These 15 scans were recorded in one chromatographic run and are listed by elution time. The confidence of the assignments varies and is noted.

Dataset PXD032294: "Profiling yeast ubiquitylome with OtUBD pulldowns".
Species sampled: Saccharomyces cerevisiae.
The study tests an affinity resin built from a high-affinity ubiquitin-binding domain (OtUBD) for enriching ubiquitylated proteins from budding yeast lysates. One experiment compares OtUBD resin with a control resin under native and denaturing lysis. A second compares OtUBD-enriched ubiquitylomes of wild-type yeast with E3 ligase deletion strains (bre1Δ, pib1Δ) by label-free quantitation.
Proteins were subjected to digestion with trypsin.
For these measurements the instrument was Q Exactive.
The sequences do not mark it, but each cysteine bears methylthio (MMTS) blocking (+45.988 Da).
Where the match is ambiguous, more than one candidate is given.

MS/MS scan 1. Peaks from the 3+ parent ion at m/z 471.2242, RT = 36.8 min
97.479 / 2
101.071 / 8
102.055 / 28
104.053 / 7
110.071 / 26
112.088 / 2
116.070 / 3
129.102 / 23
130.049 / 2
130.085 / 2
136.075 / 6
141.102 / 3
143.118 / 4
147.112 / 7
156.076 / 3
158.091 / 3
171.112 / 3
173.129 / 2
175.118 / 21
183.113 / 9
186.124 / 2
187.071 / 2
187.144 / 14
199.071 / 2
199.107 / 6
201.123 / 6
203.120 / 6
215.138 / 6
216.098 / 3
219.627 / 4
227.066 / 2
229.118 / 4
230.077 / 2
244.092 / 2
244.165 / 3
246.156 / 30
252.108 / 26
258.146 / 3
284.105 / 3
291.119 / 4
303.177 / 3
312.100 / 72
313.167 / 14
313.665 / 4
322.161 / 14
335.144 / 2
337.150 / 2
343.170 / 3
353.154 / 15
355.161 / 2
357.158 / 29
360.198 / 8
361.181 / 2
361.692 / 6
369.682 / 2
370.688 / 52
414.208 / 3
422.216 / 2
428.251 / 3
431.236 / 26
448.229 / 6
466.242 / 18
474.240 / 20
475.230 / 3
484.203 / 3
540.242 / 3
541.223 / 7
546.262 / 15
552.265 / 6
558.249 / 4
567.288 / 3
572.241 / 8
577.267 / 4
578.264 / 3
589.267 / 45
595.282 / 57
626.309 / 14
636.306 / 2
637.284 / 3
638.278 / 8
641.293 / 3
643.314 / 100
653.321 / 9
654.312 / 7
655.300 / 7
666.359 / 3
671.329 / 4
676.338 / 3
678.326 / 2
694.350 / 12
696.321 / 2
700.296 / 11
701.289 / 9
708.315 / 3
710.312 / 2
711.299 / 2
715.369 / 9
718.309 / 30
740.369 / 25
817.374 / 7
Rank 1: HNTLEVEN[Deamidated]NNAR, 0.80; alternatively HNTLEVENN[Deamidated]NAR, 0.15
Interpreted peaks (top candidate): 595.282: b5; 589.267: y5; 246.156: y2; 718.309: y6; 102.055: immonium E; 110.071: immonium H; 252.108: b2; 175.118: y1; 474.240: y4; 466.242: b4; 353.154: b3; 694.350: b6; 700.296: y6-H2O; 701.289: y6-NH3; 360.198: y3; 572.241: y5-NH3; 817.374: y7; 448.229: b4-H2O; 577.267: b5-H2O; 343.170: y3-NH3; 158.091: y1-NH3; 676.338: b6-H2O; 567.288: a5; 666.359: a6; 112.088: immonium R-NH3; 335.144: b3-H2O

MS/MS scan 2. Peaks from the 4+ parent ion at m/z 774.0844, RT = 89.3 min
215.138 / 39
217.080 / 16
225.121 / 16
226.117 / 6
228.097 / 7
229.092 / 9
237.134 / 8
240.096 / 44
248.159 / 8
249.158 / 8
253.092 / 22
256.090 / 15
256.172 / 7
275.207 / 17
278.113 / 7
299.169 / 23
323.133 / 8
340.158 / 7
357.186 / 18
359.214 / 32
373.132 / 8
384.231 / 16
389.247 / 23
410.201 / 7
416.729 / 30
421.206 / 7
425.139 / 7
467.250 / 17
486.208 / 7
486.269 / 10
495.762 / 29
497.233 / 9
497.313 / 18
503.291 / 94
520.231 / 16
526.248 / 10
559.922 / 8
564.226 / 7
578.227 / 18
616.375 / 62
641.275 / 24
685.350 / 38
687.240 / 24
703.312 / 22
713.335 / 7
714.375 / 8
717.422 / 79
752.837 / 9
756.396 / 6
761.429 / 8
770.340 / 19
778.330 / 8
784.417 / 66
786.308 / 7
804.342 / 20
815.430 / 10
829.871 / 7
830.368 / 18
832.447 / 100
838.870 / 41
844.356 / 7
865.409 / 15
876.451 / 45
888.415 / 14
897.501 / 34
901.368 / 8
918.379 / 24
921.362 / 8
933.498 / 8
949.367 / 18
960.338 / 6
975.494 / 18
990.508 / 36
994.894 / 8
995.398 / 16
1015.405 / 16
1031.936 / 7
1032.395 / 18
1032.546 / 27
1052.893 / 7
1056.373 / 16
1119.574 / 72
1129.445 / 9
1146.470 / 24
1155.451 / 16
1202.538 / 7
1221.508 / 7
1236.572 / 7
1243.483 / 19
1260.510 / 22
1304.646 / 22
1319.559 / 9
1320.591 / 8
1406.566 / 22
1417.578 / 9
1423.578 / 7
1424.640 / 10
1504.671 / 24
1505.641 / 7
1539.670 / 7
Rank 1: S[Phospho]TSSNHFTNVYVHDGDFDGTDTINNKK, 0.45; alternatively STSS[Phospho]NHFTNVYVHDGDFDGTDTINNKK, 0.25; alternatively STS[Phospho]SNHFTNVYVHDGDFDGTDTINNKK, 0.20; alternatively ST[Phospho]SSNHFTNVYVHDGDFDGTDTINNKK, 0.05
Interpreted peaks (top candidate): 832.447: y7; 503.291: y4; 717.422: y6; 616.375: y5; 838.870: y15 2+; 990.508: y9; 359.214: y6 2+; 416.729: y7 2+; 495.762: y9 2+; 389.247: y3; 770.340: y14 2+; 578.227: b10 2+; 830.368: y15-NH3 2+; 357.186: NNK internal; 275.207: y2; 467.250: y8 2+; 1056.373: b9; 995.398: b17 2+ 13C; 1155.451: b10; 888.415: y16 2+; 486.269: y4-NH3; 815.430: y7-NH3; 1424.640: y13; 1417.578: b12; 933.498: y8; 921.362: b16 2+; 994.894: b17 2+; 425.139: HDGD internal; 486.208: SNHF internal; 844.356: b8-H3PO4; 1031.936: b19-H3PO4 2+; 829.871: y15-H2O 2+; 1539.670: y14

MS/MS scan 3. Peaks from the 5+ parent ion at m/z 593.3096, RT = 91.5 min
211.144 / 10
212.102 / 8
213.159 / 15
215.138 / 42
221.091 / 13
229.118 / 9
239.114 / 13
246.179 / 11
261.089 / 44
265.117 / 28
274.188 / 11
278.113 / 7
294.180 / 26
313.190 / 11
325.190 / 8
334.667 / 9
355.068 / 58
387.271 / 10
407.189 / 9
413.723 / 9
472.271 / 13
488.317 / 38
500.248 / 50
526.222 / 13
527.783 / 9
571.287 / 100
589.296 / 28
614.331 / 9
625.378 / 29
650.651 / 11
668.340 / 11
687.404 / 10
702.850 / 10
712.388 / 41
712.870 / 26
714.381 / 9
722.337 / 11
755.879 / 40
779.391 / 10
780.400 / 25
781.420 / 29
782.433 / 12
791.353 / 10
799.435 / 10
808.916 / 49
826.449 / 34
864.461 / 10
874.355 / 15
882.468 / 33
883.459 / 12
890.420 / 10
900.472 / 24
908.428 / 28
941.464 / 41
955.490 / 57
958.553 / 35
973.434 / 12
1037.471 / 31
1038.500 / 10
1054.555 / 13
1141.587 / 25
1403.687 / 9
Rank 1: EYKPAPLTLAETHSPNASVENSHTIVR isolated at M+1, 0.90
Mods: none; Elemental formula: C129H205N37O43; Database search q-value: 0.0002
Interpreted peaks: 571.287: b5-H2O; 955.490: y8; 500.248: b4-H2O; 215.138: LT internal; 755.879: y14 2+; 488.317: y4; 826.449: y7; 882.468: b8-H2O; 781.420: b7-H2O; 625.378: y5; 589.296: b5; 265.117: a2; 1141.587: y10; 900.472: b8; 213.159: IV internal; 1054.555: y9; 239.114: TH internal; 883.459: b8-NH3; 274.188: y2; 668.340: b6-H2O; 313.190: y5 2+; 211.144: PL internal; 799.435: b7; 387.271: y3; 527.783: y9 2+; 229.118: VE internal; 413.723: y7 2+; 212.102: PN internal

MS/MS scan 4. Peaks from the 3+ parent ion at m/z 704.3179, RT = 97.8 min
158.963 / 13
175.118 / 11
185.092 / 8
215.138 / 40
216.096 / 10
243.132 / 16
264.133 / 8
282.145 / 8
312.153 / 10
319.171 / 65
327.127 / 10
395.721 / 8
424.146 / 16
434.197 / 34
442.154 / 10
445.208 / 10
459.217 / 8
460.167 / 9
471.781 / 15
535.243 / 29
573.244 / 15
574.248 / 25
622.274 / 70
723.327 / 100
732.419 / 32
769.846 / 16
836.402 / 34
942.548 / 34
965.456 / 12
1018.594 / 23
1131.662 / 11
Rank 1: ENTDLPPSYEEITSTN[Deamidated]GSR, 0.99
Mods: deamidation on N16; Elemental formula: C87H135N23O38; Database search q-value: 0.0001
Interpreted peaks: 723.327: y7; 622.274: y6; 319.171: y3; 215.138: IT internal; 836.402: y8; 434.197: y4; 535.243: y5; 574.248: PPSYE internal; 243.132: EI internal; 769.846: y14 2+; 573.244: b5; 965.456: y9; 175.118: y1; 327.127: b3-H2O; 442.154: b4-H2O; 216.096: a2; 445.208: PPSY internal; 460.167: b4; 185.092: PS internal; 282.145: PPS internal; 264.133: PPS-H2O internal

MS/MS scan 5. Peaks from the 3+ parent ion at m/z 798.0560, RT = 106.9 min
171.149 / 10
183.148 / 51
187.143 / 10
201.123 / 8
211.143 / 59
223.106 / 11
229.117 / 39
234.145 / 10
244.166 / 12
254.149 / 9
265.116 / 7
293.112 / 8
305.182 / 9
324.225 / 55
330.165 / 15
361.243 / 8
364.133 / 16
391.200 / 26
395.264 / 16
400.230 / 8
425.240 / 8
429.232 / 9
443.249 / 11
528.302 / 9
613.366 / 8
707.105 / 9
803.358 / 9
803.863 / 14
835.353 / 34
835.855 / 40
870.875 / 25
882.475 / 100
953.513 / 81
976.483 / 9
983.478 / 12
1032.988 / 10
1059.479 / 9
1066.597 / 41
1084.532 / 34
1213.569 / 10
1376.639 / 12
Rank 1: LDVPLLAPM[Oxidation]SQSNTHESSYASK isolated at M+1, 0.90
Mods: oxidation on M9; Elemental formula: C102H163N27O37S; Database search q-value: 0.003
Interpreted peaks: 835.855: y15 2+ 13C; 229.117: b2; 835.353: y15 2+; 870.875: y16 2+; 803.863: y15-CH4SO 2+ 13C; 234.145: y2; 803.358: y15-CH4SO 2+; 305.182: y3; 425.240: b4; 201.123: a2

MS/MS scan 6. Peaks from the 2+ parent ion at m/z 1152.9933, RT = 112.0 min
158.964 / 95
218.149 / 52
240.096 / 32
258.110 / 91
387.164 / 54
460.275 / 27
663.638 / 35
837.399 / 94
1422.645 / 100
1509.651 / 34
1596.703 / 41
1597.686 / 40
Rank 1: EQFSSESSGANDEVFDDLEAK isolated at M+1, 0.90
Mods: none; Elemental formula: C96H142N24O42; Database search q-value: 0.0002
Interpreted peaks: 1422.645: y13; 837.399: y7; 258.110: b2; 387.164: b3-H2O; 218.149: y2; 1596.703: y15; 1509.651: y14; 240.096: b2-H2O; 460.275: y4

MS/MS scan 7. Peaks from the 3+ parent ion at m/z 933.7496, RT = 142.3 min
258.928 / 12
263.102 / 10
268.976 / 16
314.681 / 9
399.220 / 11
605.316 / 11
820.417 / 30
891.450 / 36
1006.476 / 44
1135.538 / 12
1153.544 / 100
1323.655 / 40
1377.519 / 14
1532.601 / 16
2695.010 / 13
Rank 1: LFHEINNDECDVGIFDATNSTIER isolated at M+1, 0.70; alternatively LFHEINN[Deamidated]DECDVGIFDATNSTIER, 0.10; alternatively LFHEIN[Deamidated]NDECDVGIFDATNSTIER, 0.10
Interpreted peaks (top candidate): 1153.544: y10; 1006.476: y9; 1323.655: y12; 891.450: y8; 820.417: y7; 1532.601: b13; 1135.538: y10-H2O; 605.316: y5; 263.102: FD internal

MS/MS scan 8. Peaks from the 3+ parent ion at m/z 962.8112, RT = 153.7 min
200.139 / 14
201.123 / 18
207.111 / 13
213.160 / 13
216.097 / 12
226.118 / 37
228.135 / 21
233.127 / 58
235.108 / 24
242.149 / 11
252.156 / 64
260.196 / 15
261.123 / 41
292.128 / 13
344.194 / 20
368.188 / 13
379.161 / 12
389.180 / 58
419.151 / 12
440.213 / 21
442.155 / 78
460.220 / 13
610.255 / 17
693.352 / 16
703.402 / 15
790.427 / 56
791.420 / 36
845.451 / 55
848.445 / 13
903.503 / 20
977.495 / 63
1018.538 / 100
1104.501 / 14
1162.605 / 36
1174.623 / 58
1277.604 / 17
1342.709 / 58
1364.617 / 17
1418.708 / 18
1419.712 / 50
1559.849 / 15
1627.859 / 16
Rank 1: LTFVYESVYPNDDPAGVDISSQDLLK isolated at M+1, 0.90
Mods: none; Elemental formula: C130H197N29O45; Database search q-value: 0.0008
Interpreted peaks: 1018.538: y9; 442.155: PNDD internal; 1174.623: y11; 1342.709: y13; 790.427: y7; 226.118: PAG internal; 440.213: PAGVD internal; 228.135: AGV internal; 344.194: b3-H2O; 903.503: y8; 260.196: y2; 703.402: y6

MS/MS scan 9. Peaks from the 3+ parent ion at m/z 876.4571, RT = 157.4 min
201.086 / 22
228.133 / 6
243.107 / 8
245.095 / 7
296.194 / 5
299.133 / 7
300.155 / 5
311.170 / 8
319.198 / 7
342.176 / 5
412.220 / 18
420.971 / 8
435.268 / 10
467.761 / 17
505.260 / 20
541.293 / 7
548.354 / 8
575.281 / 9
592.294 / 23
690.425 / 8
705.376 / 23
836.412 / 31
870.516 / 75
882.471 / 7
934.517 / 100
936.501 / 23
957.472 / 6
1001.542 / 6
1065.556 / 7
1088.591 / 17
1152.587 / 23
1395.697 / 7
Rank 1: GLYSATPSISGVVNQSMPM[Oxidation]AAIFLR isolated at M+1, 0.85
Mods: oxidation on M19; Elemental formula: C116H188N30O35S2; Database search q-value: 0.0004
Interpreted peaks: 934.517: y8; 870.516: y8-CH4SO; 1152.587: y10; 467.761: y8 2+; 1088.591: y10-CH4SO; 435.268: y3; 575.281: b6-H2O; 548.354: y4; 690.425: y6; 541.293: PSISGV internal; 1065.556: y9; 342.176: VNQ internal

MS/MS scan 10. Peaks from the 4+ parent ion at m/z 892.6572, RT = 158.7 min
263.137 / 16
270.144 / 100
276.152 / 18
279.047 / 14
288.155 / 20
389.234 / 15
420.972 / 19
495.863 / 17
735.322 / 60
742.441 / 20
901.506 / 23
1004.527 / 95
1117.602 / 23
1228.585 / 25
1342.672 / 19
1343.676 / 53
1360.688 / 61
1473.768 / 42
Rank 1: STVYYFNHNDM[Oxidation]NSLECLLNELTEQEKLEK isolated at M+1, 0.55; alternatively STVYYFNHN[Deamidated]DM[Oxidation]NSLECLLNELTEQEKLEK, 0.10; alternatively STVYYFNHNDM[Oxidation]N[Deamidated]SLECLLNELTEQEKLEK, 0.10; alternatively STVYYFN[Deamidated]HNDM[Oxidation]NSLECLLNELTEQEKLEK, 0.10
Interpreted peaks (top candidate): 270.144: b3-H2O; 1004.527: y8; 1360.688: y11; 1343.676: y11-NH3; 1473.768: y12; 1117.602: y9; 288.155: b3; 1342.672: y11-H2O; 276.152: y2; 263.137: VY internal; 389.234: y3; 279.047: EC internal

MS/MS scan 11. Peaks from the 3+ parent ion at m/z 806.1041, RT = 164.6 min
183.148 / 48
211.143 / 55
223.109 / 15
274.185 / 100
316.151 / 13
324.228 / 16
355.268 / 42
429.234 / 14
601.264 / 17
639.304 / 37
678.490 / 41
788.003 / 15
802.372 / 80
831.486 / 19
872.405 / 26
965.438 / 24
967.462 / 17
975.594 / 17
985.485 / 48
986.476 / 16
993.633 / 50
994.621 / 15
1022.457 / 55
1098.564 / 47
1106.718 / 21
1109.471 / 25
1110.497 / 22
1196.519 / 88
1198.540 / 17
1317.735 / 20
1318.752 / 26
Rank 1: KLIPLILDSLLSSGYYSYDVR isolated at M+1, 0.90
Mods: none; Elemental formula: C113H179N25O33; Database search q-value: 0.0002
Interpreted peaks: 274.185: y2; 1196.519: y10; 802.372: y6; 211.143: IP internal; 1022.457: y8; 993.633: b9; 183.148: IP-CO internal; 355.268: b3; 678.490: b6; 639.304: y5; 965.438: y7; 1106.718: b10; 324.228: LIP internal; 429.234: ILDS internal; 316.151: LDS internal

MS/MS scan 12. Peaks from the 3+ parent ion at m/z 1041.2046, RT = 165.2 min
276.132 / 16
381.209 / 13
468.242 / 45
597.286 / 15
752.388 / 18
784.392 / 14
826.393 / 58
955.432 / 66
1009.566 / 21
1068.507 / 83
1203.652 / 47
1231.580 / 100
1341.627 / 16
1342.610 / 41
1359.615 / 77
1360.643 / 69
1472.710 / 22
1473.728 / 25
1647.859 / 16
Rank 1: IKDNPTNILSYFQLIQYLETQESYAK isolated at M+2, 0.90
Mods: none; Elemental formula: C143H219N33O45; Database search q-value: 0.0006
Interpreted peaks: 1231.580: y10; 1068.507: y9; 1359.615: y11; 955.432: y8; 826.393: y7; 468.242: y4; 1342.610: y11-NH3; 1472.710: y12; 1009.566: b9; 1647.859: b14; 1341.627: y11-H2O; 276.132: FQ internal; 597.286: y5; 784.392: y13-H2O 2+; 381.209: y3

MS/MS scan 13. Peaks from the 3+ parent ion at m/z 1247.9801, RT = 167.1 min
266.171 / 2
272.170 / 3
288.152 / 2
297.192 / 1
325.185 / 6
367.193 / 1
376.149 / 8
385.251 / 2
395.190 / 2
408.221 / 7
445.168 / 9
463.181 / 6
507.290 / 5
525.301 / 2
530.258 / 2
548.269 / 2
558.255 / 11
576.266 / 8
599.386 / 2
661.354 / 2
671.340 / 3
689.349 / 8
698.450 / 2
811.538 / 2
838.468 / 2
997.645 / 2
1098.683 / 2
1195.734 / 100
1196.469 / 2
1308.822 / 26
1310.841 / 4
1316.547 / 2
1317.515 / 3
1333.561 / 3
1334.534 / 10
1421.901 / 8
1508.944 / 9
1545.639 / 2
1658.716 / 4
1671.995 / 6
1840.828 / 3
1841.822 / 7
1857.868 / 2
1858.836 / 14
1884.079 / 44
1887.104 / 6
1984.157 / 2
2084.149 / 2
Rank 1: VDSNSDN[Deamidated]NSSNKAPNITVPDYSIIPTSVLVTLLPR, 0.20; alternatively VDSNSDNNSSN[Deamidated]KAPNITVPDYSIIPTSVLVTLLPR, 0.20; alternatively VDSNSDNN[Deamidated]SSNKAPNITVPDYSIIPTSVLVTLLPR, 0.20; alternatively VDSN[Deamidated]SDNNSSNKAPNITVPDYSIIPTSVLVTLLPR, 0.20
Interpreted peaks (top candidate): 1195.734: y11; 1884.079: y17; 1308.822: y12; 1858.836: b18; 1334.534: b13; 1508.944: y14; 376.149: PDY internal; 689.349: PDYSII internal; 576.266: PDYSI internal; 1421.901: y13; 1841.822: b18-NH3; 463.181: PDYS internal; 325.185: PNI internal; 1671.995: y15; 1658.716: b16; 272.170: y2; 1840.828: b18-H2O; 1317.515: b13-NH3; 1098.683: y10; 811.538: y7; 1545.639: b15; 599.386: y5; 698.450: y6; 1316.547: b13-H2O; 997.645: y9; 525.301: PNITV internal; 288.152: TSV internal; 385.251: y3; 297.192: KAP internal

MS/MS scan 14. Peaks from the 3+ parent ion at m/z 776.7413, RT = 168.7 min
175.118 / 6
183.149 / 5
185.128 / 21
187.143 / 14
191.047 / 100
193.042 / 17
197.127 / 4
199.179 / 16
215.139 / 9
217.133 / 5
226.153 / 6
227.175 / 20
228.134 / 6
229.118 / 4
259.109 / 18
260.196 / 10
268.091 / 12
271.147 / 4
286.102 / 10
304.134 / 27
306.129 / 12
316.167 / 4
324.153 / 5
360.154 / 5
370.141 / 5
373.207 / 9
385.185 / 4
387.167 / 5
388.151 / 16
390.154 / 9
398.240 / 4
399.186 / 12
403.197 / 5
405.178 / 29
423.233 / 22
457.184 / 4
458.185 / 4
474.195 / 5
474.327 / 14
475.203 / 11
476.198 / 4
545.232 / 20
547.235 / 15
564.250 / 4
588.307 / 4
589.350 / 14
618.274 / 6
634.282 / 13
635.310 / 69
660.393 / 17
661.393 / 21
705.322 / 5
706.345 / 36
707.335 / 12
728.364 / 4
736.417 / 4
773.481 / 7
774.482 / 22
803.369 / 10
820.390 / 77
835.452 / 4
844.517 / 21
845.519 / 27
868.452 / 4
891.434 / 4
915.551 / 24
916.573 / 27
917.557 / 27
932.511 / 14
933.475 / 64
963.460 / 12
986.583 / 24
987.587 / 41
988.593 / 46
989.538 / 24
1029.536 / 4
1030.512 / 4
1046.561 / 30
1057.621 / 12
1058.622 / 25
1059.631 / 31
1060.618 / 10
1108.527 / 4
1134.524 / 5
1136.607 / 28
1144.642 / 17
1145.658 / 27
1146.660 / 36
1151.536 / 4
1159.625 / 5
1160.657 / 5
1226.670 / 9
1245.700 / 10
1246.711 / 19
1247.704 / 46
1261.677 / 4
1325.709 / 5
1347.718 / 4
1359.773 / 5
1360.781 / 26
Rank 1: AIM[Oxidation]SALDNFSTLILNAPDFTR isolated at M+2, 0.80; alternatively AIM[Oxidation]SALDN[Deamidated]FSTLILNAPDFTR isolated at M+1, 0.05
Interpreted peaks (top candidate): 820.390: y7; 635.310: y5; 933.475: y8; 706.345: y6; 1046.561: y9; 423.233: y3; 185.128: b2; 803.369: y7-NH3; 175.118: y1; 360.154: PDF internal; 1347.718: y12; 1029.536: y9-NH3

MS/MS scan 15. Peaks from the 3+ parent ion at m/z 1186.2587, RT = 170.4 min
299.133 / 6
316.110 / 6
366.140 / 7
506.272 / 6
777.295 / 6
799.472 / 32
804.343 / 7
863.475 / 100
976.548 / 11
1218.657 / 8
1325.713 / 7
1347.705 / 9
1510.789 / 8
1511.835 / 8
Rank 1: AEDPSNYENVIDIAEQAGKYEELIPFLLM[Oxidation]AR isolated at M+2, 0.55
Interpreted peaks: 863.475: y7; 799.472: y7-CH4SO; 976.548: y8; 1347.705: y11; 1218.657: y21 2+; 1510.789: y12; 777.295: b7; 506.272: y4; 316.110: b3; 299.133: PSN internal